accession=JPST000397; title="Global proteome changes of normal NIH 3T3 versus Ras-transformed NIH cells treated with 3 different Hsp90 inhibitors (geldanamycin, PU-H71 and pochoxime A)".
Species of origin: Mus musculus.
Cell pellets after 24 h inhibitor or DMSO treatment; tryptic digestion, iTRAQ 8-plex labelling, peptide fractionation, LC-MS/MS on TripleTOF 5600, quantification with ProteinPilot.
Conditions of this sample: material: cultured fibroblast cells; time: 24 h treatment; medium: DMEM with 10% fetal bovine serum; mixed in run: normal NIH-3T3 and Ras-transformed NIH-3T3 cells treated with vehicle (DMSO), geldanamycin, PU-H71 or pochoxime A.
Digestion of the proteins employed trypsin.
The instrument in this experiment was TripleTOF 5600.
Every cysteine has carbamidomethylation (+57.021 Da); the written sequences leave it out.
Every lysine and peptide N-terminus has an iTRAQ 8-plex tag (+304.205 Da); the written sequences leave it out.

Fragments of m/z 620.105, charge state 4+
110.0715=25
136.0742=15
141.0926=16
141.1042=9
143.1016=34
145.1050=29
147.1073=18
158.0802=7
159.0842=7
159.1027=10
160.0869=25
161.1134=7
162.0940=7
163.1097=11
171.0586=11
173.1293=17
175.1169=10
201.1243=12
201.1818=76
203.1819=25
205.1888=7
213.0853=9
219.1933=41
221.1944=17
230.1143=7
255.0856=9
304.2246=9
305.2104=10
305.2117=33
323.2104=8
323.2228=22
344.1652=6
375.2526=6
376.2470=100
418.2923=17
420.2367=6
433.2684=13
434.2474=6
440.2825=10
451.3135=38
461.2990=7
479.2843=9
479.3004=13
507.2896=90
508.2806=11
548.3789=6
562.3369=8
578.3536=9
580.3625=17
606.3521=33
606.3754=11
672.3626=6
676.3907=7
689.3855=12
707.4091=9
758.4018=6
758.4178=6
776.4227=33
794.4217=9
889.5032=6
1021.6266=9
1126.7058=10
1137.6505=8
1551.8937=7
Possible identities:
  AMVTSLEDSLNKEK (99%)
PTMs: only the fixed ones
Elemental formula: C86[13C]21H185N26[15N]3O34S
Theoretical neutral mass: 2476.3975 Da
Explained intensity: 38%
Backbone bonds with an ion: 7 of 13
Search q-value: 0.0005
Protein match: Nucleoprotein TPR (Tpr, F6ZDS4)
Location: 1041-1054
Species: Mus musculus
Residues whose order the peaks leave open: S5-L10, N11-K12
Fragment ions:
ion	m/z
whole tag	305.2117
b1+	376.2470
y1+	451.3135
a2+	479.3004
b2+	507.2896
a3+	578.3536
y2+	580.3625
b3+	606.3521
NKE internal	676.3907
b4-H2O+	689.3855
b4+	707.4091
b5-H2O+	776.4227
b6-H2O+	889.5032
y4+	1126.7058